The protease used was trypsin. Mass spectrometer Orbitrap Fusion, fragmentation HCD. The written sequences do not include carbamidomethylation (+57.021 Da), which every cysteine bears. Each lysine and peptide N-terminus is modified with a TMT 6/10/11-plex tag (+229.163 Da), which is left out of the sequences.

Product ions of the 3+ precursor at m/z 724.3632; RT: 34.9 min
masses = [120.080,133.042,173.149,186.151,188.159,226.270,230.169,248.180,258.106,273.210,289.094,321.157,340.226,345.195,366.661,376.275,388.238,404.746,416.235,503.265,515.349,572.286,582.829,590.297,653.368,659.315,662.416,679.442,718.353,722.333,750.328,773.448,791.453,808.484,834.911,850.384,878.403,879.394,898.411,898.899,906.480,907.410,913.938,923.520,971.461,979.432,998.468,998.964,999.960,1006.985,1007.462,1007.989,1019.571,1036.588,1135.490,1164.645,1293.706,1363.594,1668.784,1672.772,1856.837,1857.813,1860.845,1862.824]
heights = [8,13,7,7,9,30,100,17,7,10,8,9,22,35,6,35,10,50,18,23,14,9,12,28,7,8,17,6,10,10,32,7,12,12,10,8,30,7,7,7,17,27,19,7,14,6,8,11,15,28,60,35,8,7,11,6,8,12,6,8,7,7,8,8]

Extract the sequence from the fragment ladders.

Neutral mass 2170.068 Da (precursor m/z 724.3632, 3+).

Series: y; read from: C-terminus; start: water plus a proton (19.018):
y1 376.275: +357.257 = K(+229.16)
y3 679.442: +303.167 = a gap, perhaps F + R
y4 808.484: +129.042 = E
y5 923.520: +115.036 = D
y6 1036.588: +113.068 = L/I
y7 1164.645: +128.057 = Q
y8 1293.706: +129.061 = E
Remainder from the last y ion to MH+: 877.37 = an unassigned stretch

b ladder (N-terminus first), start = proton (1.007):
b1 345.195: +344.188 = D with the terminal +229.16
b2 416.235: +71.040 = A
b3 503.265: +87.030 = S
b4 590.297: +87.032 = S
b5 750.328: +160.031 = C(+57.02)
b? 1135.490: +385.162 = an unassigned stretch
b? 1363.594: +228.104 = a gap, perhaps D + L/I, or E + V, or M + P, or N + N

Across the two ladders, b 750.328 to the complement of y 1293.706: 128.05 = Q

Partial sequence: DASSCQEQLDE{303.167}K. Read L as L or I.

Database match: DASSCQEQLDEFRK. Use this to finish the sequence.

303.167 = FR (calculated 303.170)
Calculated mass 2170.073 Da; observed 2170.068 Da.

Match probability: 99%
Fragment matches: 120.080 [F immonium] | 133.042 [C(cam) immonium] | 230.169 [cleaved tag] | 258.106 [int(QE)] | 289.094 [int(CQ)] | 340.226 [y3(2+)] | 345.195 [b1] | 376.275 [y1] | 388.238 [a2] | 404.746 [y4(2+)] | 416.235 [b2] | 503.265 [b3] | 515.349 [y2-17] | 572.286 [b4-18] | 582.829 [y7(2+)] | 590.297 [b4] | 662.416 [y3-17] | 679.442 [y3] | 718.353 [prec-18(3+)] | 722.333 [a5] | 750.328 [b5] | 791.453 [y4-17] | 808.484 [y4] | 834.911 [y11(2+)] | 898.411 [b13(2+)] | 906.480 [y5-17] | 913.938 [y13(2+)] | 923.520 [y5] | 1019.571 [y6-17] | 1036.588 [y6] | 1135.490 [b8] | 1164.645 [y7] | 1293.706 [y8] | 1363.594 [b10]